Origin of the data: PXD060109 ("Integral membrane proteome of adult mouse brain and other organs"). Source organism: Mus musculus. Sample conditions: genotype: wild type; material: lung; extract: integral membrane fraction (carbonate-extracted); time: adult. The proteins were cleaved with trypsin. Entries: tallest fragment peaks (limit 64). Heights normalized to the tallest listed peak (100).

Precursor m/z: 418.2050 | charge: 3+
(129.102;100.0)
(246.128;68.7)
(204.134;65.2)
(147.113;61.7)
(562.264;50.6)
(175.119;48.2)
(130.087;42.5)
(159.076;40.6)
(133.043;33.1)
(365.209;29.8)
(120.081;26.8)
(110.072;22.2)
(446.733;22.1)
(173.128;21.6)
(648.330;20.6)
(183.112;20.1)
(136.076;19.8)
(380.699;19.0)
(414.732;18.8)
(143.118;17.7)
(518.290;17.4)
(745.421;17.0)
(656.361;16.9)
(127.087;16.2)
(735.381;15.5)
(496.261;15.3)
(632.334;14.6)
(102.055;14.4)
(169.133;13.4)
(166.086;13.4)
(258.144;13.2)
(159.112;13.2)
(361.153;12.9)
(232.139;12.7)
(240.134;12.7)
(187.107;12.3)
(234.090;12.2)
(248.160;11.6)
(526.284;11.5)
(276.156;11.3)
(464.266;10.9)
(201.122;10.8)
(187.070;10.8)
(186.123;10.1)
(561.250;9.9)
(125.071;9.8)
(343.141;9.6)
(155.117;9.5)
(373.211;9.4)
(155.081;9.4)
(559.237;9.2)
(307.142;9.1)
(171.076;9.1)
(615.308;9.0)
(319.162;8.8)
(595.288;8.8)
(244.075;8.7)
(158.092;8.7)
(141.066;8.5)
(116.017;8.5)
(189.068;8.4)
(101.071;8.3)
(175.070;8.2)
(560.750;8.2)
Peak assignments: imm(E) (102.06) | y1-H2O (129.10) | y1-NH3 (130.09) | a1 (133.04) | y1 (147.11) | a2 (234.09) | b2-H2O (244.08) | y2-H2O (258.14) | y2 (276.16) | b3-H2O (343.14) | b3 (361.15) | y6²⁺ (373.21) | y7-CH4SO²⁺ (414.73) | y7²⁺ (446.73) | y8-CH4SO²⁺ (464.27) | y8²⁺ (496.26) | y4 (518.29) | y5-NH3 (615.31) | y5 (632.33) | y6 (745.42)
Possible identities:
* C(cam)TVM(ox)LNNKEK (99%)
PTMs: carbamidomethylation on C1 and oxidation on M4
Elemental formula: C50H89N15O18S2
Error: -1.6 ppm
Intensity explained: 36%
Bond coverage: 7 of 9
From protein: Platelet endothelial cell adhesion molecule (Pecam1, Q08481)
Measured neutral mass: 1251.593 Da